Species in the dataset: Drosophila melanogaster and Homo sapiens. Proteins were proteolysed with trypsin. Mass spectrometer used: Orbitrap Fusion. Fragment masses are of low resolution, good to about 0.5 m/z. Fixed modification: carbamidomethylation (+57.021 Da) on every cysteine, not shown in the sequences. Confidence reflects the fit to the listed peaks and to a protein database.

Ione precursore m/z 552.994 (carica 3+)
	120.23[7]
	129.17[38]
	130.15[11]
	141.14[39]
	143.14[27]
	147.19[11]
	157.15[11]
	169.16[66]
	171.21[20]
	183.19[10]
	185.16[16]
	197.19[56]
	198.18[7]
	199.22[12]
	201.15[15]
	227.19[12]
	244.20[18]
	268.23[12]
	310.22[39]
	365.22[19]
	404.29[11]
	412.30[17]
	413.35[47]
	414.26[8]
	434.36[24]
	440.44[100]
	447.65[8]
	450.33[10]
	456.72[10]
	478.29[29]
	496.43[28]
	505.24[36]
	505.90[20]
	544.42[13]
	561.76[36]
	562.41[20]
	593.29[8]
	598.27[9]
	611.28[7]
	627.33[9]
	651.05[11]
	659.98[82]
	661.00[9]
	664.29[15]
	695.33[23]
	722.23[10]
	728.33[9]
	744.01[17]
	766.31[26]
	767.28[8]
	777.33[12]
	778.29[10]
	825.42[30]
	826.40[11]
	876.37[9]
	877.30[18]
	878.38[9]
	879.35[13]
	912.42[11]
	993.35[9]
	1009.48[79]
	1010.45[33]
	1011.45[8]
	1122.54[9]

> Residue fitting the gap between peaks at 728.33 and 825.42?
A gap of 97.09 fits proline (P), residue mass 97.05.

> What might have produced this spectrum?
VAPAPVLPSPTSKPAPK
How sure: 99%

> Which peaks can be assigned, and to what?
  147.19 y1
  244.20 y2
  412.30 y4
  627.33 y6
  728.33 y7
  825.42 y8
  413.35 y8 2+
  912.42 y9
  1009.48 y10
  505.24 y10 2+
  1122.54 y11
  561.76 y11 2+
  611.28 y12 2+
  659.98 y13 2+
  440.44 y13 3+
  695.33 y14 2+
  744.01 y15 2+
  171.21 b2
  268.23 b3
  129.17 y1-H2O
  227.19 y2-NH3
  651.05 y13-H2O 2+
  143.14 a2
  496.43 y15 3+ or y10-H2O 2+
  826.40 y8 M+1
  1010.45 y10 M+1

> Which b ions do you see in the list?
b2 and b3.

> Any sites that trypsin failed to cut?
None were missed.

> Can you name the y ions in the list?
y1, y2, y4, y6, y7, y8, y9, y10, y11, y12, y13, y14 and y15.

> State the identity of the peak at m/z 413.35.
Ion y8 2+ is the peak at m/z 413.35: the last 8 residues (PTSKPAPK), charge 2+.